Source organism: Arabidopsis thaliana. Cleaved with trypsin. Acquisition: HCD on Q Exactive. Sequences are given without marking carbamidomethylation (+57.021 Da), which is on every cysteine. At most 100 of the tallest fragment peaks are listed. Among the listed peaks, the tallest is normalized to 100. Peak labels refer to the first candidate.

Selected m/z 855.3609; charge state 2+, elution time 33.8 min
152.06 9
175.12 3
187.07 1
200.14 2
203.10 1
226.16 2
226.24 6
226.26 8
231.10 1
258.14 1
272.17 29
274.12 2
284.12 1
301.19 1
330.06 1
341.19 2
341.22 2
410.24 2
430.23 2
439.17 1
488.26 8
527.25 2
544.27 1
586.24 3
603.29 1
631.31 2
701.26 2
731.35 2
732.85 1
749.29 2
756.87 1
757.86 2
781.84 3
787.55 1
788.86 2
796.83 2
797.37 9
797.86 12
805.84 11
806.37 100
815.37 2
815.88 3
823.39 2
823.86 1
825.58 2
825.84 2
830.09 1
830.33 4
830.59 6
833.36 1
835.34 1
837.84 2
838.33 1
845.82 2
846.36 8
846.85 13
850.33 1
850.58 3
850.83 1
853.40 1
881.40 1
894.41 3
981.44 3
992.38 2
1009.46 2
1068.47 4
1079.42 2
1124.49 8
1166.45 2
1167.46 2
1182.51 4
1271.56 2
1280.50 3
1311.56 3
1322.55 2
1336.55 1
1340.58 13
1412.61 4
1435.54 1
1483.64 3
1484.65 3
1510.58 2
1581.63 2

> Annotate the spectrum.
y1 +R at 175.12 | y2 +P at 272.17 | y3 +S[+79.9663] at 439.17 | y4 +F at 586.24 | y5 +D at 701.26 | y7 +YQ at 992.38 | y8 +S at 1079.42 | y9 +S at 1166.45 | y10 +N at 1280.50 | y12 +TE at 1510.58 | y13 +A at 1581.63 | b2 +KA at 200.14 | b3 +T at 301.19 | b4 +E at 430.23 | b5 +N at 544.27 | b6 +S at 631.31 | b8 +SY at 881.40 | b9 +Q at 1009.46 | b10 +D at 1124.49 | b11 +F at 1271.56 | y3-H3PO4 at 341.19 | y4-H3PO4 at 488.26 | y5-H3PO4 at 603.29 | y6-H3PO4 at 731.35 | y7-H3PO4 at 894.41 | y8-H3PO4 at 981.44 | y9-H3PO4 at 1068.47 | y10-H3PO4 at 1182.51 | y11-H3PO4 at 1311.56 | y12-H3PO4 at 1412.61 | y13-H3PO4 at 1483.64 | b5-NH3 at 527.25 | b12-H3PO4 at 1340.58 | a8 at 853.40 | parent-H3PO4^2 at 806.37 | parent-H2O^2 at 846.36 | parent-NH3^2 at 846.85 | int TE-CO at 203.10 | int TE at 231.10 | y9 13C at 1167.46 | y13-H3PO4 13C at 1484.65

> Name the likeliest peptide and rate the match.
KATENSSYQDFS[+79.9663]PR (prob. 99%)

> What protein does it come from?
Mitogen-activated protein kinase kinase kinase 5 (MAPKKK5, Q9C5H5), residues 159 to 172 (not unique: other genes encoding it, 2).

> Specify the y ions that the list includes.
y1, y2, y3, y4, y5, y7, y8, y9, y10, y12 and y13.

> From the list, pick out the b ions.
b2, b3, b4, b5, b6, b8, b9, b10 and b11.

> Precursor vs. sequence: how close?
The computed m/z is 855.3620; the error is therefore -1.3 ppm.